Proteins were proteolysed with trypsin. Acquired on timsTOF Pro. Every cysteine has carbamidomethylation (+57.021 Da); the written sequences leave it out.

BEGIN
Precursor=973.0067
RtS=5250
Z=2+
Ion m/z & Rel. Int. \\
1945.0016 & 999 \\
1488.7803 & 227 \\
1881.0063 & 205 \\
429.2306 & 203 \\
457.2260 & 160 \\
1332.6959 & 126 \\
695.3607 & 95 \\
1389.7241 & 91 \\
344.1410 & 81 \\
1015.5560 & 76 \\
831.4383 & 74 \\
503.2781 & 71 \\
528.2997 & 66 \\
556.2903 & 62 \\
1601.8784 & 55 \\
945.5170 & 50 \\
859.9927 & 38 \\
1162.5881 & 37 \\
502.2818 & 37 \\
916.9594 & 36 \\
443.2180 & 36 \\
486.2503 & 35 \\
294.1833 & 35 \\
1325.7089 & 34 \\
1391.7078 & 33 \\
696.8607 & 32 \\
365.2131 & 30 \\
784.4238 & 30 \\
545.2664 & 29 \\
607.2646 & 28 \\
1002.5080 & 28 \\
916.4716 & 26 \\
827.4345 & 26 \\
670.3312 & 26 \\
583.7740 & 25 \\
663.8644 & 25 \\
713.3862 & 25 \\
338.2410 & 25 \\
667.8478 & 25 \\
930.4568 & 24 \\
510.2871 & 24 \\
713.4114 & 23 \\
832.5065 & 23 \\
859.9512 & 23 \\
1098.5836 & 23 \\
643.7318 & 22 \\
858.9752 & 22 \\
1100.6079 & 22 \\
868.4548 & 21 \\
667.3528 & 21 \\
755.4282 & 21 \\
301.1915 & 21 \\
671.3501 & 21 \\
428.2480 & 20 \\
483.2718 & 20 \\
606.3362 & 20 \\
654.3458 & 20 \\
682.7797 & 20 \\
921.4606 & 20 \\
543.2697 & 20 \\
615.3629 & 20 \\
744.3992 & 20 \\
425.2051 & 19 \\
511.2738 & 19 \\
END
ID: IDDLVGGLM[+15.9949]ALSELHAFK
Conf.: 99%
Formula: C87H141N21O27S; Intensity explained: 68%; Bonds covered: 14 of 17; Order taken from the database: A10-L11, F17-K18
Peaks accounted for: {"294.18": "y2", "344.14": "b3", "365.21": "y3", "429.23": "a4", "457.23": "b4", "502.28": "y4", "528.30": "a5", "556.29": "b5", "615.36": "y5", "670.33": "b7", "695.36": "y13++", "744.40": "y6", "831.44": "y7", "916.47": "y17++", "930.46": "b9", "1015.56": "y9", "1098.58": "y10-CH4SO", "1162.59": "y10", "1325.71": "y13-CH4SO", "1332.70": "y12", "1389.72": "y13", "1488.78": "y14", "1601.88": "y15", "1945.00": "prec"}